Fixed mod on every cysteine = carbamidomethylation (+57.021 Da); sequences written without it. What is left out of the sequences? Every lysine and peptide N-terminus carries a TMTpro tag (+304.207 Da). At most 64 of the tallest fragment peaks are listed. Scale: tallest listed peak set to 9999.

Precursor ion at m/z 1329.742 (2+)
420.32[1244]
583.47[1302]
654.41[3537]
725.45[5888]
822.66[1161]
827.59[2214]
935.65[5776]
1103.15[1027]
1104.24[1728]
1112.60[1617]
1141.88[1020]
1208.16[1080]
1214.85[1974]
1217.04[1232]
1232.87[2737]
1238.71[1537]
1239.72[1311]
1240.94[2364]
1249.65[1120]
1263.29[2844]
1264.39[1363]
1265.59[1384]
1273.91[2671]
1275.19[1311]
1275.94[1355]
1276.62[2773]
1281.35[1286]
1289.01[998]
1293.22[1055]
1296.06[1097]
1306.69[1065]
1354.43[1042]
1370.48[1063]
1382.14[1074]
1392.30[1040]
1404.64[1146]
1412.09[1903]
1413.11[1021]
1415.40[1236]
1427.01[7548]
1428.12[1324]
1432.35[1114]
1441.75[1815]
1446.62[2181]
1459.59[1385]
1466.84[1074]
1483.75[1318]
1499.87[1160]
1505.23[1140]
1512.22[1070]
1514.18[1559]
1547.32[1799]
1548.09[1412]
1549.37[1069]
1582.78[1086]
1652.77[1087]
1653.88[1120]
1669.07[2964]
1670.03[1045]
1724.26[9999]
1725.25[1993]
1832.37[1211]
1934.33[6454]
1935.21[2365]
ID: DYAAPIPTVPLEFLPEEIALR
Conf.: 90%
Elemental formula: C119[13C]7H197N25[15N]2O35
Bonds covered: 9 of 20
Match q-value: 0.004
Protein's organism: Homo sapiens
Precursor neutral mass: 2657.469 Da
Fragment matches:
y15: 1724.26
y12: 1427.01
y17: 1934.33
b4: 725.45
b6: 935.65
b3: 654.41
b9: 1232.87
y17 isotope: 1935.21
y7: 827.59
y15 isotope: 1725.25
b9-H2O: 1214.85
y12 isotope: 1428.12
b2: 583.47
b1: 420.32
y10: 1217.04
b5: 822.66

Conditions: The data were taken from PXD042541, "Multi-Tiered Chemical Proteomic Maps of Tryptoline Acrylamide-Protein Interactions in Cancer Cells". The sample was taken from Homo sapiens. Recorded for this sample: strain: Ramos; material: cells. The sample was digested using trypsin. Fragmentation was carried out by CID. Fragment tolerance: 0.5 m/z.